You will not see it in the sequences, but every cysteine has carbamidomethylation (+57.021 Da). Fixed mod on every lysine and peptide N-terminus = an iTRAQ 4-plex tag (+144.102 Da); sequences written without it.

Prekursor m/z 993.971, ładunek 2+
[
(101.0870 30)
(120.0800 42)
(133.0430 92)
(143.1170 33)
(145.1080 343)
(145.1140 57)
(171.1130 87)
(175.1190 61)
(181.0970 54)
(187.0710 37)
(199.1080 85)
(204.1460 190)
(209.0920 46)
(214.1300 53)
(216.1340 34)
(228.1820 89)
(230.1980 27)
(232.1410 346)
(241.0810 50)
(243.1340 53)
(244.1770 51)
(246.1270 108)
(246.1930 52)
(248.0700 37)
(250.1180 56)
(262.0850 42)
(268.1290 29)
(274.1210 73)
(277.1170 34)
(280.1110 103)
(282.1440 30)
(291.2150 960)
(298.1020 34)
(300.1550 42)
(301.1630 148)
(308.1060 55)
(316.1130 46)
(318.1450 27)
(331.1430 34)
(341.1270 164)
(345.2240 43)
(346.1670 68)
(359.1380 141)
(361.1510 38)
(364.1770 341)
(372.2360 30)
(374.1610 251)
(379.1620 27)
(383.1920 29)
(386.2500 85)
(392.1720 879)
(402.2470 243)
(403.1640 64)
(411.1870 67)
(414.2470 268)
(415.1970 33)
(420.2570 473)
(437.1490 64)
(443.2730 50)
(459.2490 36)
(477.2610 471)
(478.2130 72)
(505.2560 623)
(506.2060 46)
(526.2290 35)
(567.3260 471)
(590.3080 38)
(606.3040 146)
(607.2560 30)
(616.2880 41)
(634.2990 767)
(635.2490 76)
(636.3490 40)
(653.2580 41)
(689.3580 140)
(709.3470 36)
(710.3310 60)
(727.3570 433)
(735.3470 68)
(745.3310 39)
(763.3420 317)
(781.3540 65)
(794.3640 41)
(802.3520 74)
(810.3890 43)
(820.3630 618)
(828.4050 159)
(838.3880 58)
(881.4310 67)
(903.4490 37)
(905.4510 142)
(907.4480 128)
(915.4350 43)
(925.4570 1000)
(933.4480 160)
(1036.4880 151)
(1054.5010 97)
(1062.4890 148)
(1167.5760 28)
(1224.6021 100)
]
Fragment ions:
120.08 → imm(F)
133.04 → imm(C(cam))
143.12 → int(GL-CO)
145.11 → cleaved tag
171.11 → int(GL)
181.10 → int(PT-H2O)
187.07 → int(EG)
199.11 → int(PT)
204.15 → a1
232.14 → b1
243.13 → int(LE)
246.13 → int(CL-CO)
262.09 → int(TC)
274.12 → int(CL)
277.12 → int(FE)
280.11 → int(CF-CO)
282.14 → int(EGL-H2O)
291.22 → y1
298.10 → int(EEG-H2O)
300.16 → int(EGL)
308.11 → int(CF)
316.11 → int(EEG)
341.13 → int(PTC-H2O)
359.14 → int(PTC)
364.18 → a2
374.16 → b2-H2O
392.17 → b2
402.25 → y2-H2O
403.16 → int(CLE)
420.26 → y2
437.15 → int(CFE)
477.26 → a3
505.26 → b3
506.21 → int(PTCF)
567.33 → y3
606.30 → a4
616.29 → b4-H2O
634.30 → b4
635.25 → int(PTCFE)
709.35 → y4-H2O
710.33 → y4-NH3
727.36 → y4
735.35 → a5
745.33 → b5-H2O
763.34 → b5
802.35 → b6-H2O
810.39 → y5-H2O
820.36 → b6
828.41 → y5
905.45 → a7
907.45 → y6-H2O
915.44 → b7-H2O
925.46 → y6
933.45 → b7
1036.49 → y7-H2O
1054.50 → y7
1062.49 → b8
1167.58 → y8
1224.60 → y9
Sequence: SCLEEGLEPTCFEK (firm)
Elemental formula: C79[13C]6H135N19[15N]2O29S2
Calculated monoisotopic mass: 1985.9318 Da
Share of listed intensity explained: 84%
Cleavages seen: 13 of 13
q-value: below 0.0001
Source protein: Flavin-containing monooxygenase (Gm4846, B2RWH8)
Species: Mus musculus
Residues the ladder does not order: none

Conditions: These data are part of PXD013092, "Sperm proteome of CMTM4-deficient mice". Biological source: Mus musculus. Sample details: material: sperm; itraq mix: Cmtm4 knockout and wild type. The proteins were cleaved with trypsin. The instrument was Q Exactive.